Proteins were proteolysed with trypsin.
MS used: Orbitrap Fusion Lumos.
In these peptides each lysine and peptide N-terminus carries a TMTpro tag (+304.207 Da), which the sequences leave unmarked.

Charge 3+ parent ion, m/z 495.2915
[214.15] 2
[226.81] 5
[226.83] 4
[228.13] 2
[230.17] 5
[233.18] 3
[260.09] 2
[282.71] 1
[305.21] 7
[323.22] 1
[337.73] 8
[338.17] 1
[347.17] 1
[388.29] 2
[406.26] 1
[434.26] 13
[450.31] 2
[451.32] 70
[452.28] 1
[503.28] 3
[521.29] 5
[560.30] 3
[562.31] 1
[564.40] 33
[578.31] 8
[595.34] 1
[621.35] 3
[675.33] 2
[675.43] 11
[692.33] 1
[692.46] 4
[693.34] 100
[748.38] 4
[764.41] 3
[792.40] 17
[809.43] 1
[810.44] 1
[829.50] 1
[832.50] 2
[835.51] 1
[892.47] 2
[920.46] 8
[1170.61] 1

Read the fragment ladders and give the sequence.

The neutral mass of the precursor (m/z 495.2915, 3+) is 1482.853 Da.

y series, C-terminal end first, starting from the mass of water plus a proton (19.018):
y1 451.32: +432.30 = K(+304.21)
y2 564.40: +113.08 = L/I
y3 692.46: +128.06 = Q
From the last y ion up to MH+: 791.40 = an unassigned stretch

b ions, from the N-terminus, starting at a proton (1.007):
b1 434.26: +433.25 = E with the terminal +304.21
b2 521.29: +87.03 = S
b3 578.31: +57.02 = G
b4 693.34: +115.03 = D
b5 792.40: +99.06 = V
b6 920.46: +128.06 = Q
(MH+ - H2O) less the final b ion: 545.39 = a gap that could be K(+304.21) + L/I

matched_peptide = ESGDVQIK; calculated_mass = 1482.854 Da. The masses do not tell L from I, so that choice is not read from the ladders.

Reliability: 0.99
Ion assignments:
451.32,y1
564.40,y2
282.71,y2 2+
692.46,y3
434.26,b1
521.29,b2
578.31,b3
693.34,b4
792.40,b5
920.46,b6
675.43,y3-NH3
503.28,b2-H2O
560.30,b3-H2O
675.33,b4-H2O
406.26,a1
764.41,a5
892.47,a6
228.13,internal VQ
260.09,internal SGD
305.21,whole tag